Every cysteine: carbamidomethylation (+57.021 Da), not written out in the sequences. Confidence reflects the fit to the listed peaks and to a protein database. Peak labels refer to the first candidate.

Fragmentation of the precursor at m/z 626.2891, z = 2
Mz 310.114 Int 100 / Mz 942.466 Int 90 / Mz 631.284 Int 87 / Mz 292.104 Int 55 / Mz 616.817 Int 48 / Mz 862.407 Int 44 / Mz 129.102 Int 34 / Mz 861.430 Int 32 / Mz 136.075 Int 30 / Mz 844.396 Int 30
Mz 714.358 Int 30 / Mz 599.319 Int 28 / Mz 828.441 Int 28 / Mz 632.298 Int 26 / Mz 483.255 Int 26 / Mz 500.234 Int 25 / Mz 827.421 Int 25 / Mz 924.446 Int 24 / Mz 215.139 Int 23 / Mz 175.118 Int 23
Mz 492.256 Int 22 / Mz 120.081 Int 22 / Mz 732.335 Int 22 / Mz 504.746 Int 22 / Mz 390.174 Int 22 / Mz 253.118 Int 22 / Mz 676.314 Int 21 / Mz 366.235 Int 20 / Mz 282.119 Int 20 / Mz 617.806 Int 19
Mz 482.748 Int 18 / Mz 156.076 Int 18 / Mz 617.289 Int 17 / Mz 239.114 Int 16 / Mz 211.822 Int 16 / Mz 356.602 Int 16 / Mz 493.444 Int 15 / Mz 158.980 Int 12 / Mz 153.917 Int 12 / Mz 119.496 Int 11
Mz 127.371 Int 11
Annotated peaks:
253.12  y2 +YA
390.17  y3 +H
631.28  y6 +PGS
732.34  y7 +T
942.47  y9 +PL
310.11  b3 +GDH
862.41  b9
500.23  b10 2+ +H
292.10  b3-H2O
844.40  b9-H2O
282.12  a3
617.29  precursor-H2O 2+
215.14  int LT
136.08  immonium Y
Top hit: GDHPLTPGSHYA
Confidence: very likely, 90%
Molecular formula: C55H78N16O18
Monoisotopic mass: 1250.5680 Da
Intensity explained: 50%
Bonds covered: 5 of 11
Protein match: Calcium release-activated calcium channel protein 1 (ORAI1, Q96D31)
Taxon: Homo sapiens
Neutral mass: 1250.564 Da

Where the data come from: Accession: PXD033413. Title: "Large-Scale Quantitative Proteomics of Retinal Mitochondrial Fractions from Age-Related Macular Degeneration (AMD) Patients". organism=Homo sapiens. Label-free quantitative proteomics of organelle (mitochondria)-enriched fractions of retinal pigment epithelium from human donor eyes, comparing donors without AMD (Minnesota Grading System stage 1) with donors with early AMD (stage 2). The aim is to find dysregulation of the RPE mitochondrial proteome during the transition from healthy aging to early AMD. Conditions of this sample: material: retinal pigment epithelium, organelle-enriched fraction; clinical group: no AMD (Minnesota Grading System stage 1). The sample was digested using trypsin. The instrument in this experiment was Orbitrap Fusion Lumos.